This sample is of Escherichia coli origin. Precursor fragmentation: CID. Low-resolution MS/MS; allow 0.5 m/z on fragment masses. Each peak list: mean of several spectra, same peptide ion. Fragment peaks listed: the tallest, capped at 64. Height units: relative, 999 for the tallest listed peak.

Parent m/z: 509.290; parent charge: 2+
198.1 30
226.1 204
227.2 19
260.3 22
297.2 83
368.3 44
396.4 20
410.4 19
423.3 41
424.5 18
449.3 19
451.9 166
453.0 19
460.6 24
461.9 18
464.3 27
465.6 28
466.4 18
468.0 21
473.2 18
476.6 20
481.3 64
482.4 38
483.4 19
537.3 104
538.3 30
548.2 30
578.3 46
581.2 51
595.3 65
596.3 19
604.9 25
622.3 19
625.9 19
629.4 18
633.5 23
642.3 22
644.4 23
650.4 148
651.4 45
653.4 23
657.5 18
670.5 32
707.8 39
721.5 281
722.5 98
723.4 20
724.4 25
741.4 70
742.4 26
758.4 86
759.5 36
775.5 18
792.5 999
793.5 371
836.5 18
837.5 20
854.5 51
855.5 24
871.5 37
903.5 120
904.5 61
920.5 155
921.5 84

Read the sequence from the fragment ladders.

The precursor at m/z 509.290 with charge 2+ has a neutral mass of 1016.565 Da.

Stepping through the y ions from the C-terminus, beginning from water plus a proton (19.018):
y2 260.3: +241.3 = a gap (could be K/Q + L/I, in either order)
y3 423.3: +163.0 = Y
y4 537.3: +114.0 = N
y5 650.4: +113.1 = L/I
y6 721.5: +71.1 = A
y7 792.5: +71.0 = A
y8 920.5: +128.0 = K/Q
MH+ exceeds the last y ion by 97.1, corresponding to P

The b ladder begins at 1.007 (a proton) and is read from the N-terminus:
b2 226.1: +225.1 = a gap (could be K/Q + P, in either order)
b3 297.2: +71.1 = A
b4 368.3: +71.1 = A
b5 481.3: +113.0 = L/I
b6 595.3: +114.0 = N
b7 758.4: +163.1 = Y
b8 871.5: +113.1 = L/I
How far from the last b ion to MH+ minus water? 128.1 = K/Q

Calculated mass 1016.565 Da; matched peptide PQAALNYIK. These steps cannot tell L from I or K from Q.

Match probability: 99%
Peaks accounted for: a2 = 198.1, b2 = 226.1, y2 = 260.3, b3 = 297.2, b4 = 368.3, y3 = 423.3, b5-NH3 = 464.3, b5 = 481.3, y4 = 537.3, y4 iso1 = 538.3, b6-NH3 = 578.3, b6 = 595.3, b6 iso1 = 596.3, y5 = 650.4, y5 iso1 = 651.4, y6 = 721.5, y6 iso1 = 722.5, b7-NH3 = 741.4, b7-NH3 iso1 = 742.4, b7 = 758.4, b7 iso1 = 759.5, y7 = 792.5, y7 iso1 = 793.5, b8-NH3 = 854.5, b8-NH3 iso1 = 855.5, b8 = 871.5, y8-NH3 = 903.5, y8-NH3 iso1 = 904.5, y8 = 920.5, y8 iso1 = 921.5